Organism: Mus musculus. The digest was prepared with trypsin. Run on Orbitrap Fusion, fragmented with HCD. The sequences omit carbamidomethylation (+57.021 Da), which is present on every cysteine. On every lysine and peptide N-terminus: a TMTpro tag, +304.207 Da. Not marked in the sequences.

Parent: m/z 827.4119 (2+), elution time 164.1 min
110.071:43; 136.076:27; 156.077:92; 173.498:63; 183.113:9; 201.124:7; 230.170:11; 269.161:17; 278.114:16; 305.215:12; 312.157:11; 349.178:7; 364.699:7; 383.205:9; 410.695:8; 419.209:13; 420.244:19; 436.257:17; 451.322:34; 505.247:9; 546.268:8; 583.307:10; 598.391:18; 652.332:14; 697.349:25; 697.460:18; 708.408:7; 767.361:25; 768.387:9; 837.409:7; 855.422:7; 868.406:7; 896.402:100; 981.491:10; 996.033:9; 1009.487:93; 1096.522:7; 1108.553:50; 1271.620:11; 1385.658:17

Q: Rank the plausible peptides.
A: {"MTDDELVYNIH": 0.99}

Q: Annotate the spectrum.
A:
| m/z | ion |
|---|---|
| 896.402 | b5 |
| 1009.487 | b6 |
| 156.077 | y1 |
| 1108.553 | b7 |
| 110.071 | imm. H |
| 136.076 | imm. Y |
| 767.361 | b4 |
| 269.161 | y2 |
| 1385.658 | b9 |
| 436.257 | b1 |
| 278.114 | internal-YN |
| 652.332 | b3 |
| 305.215 | tag ion |
| 1271.620 | b8 |
| 981.491 | a6 |
| 383.205 | y3 |
| 546.268 | y4 |
| 868.406 | a5 |

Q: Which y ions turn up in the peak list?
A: y1, y2, y3 and y4.

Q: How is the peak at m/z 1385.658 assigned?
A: m/z 1385.658 = b9; the first 9 residues (MTDDELVYN), charge 1+.